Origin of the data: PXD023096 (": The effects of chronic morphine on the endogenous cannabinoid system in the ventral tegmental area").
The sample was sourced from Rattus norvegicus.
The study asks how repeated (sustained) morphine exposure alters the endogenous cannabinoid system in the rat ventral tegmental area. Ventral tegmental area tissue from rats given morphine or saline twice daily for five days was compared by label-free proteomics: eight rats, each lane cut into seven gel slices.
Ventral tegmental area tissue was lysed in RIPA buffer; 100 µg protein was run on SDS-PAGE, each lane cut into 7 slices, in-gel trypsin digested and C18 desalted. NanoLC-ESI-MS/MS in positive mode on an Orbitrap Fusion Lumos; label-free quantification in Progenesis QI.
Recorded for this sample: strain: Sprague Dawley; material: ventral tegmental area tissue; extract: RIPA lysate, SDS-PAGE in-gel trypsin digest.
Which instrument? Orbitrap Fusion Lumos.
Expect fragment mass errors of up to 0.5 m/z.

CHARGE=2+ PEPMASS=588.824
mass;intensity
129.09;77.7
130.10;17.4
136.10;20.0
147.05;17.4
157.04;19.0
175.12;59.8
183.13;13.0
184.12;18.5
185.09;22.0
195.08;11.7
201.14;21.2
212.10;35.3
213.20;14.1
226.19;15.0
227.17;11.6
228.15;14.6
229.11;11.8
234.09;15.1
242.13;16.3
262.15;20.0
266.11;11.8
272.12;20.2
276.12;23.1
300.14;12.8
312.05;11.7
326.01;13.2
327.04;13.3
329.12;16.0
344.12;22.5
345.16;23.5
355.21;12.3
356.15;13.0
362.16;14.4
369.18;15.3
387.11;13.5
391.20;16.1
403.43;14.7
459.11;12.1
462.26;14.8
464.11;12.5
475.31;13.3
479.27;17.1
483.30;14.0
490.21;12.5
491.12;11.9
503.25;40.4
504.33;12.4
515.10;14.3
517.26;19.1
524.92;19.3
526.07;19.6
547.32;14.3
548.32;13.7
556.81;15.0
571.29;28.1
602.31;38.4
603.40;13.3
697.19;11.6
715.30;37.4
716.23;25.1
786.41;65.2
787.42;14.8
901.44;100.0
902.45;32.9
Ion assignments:
mz,ion
175.12,y1
262.15,y2
503.25,y4
602.31,y5
715.30,y6
786.41,y7
901.44,y8
276.12,b2
391.20,b3
462.26,b4
157.04,y1-H2O
504.33,y4 isotope
603.40,y5 isotope
902.45,y8 isotope
Possible peptides:
1. M(ox)KDALVLQSR | almost certain, 99%
Mods: oxidation on M1 | Chemical formula: C49H89N15O16S | Calculated mass: 1175.6332 Da | Backbone bonds with an ion: 7 of 9 | Observed mass: 1175.633 Da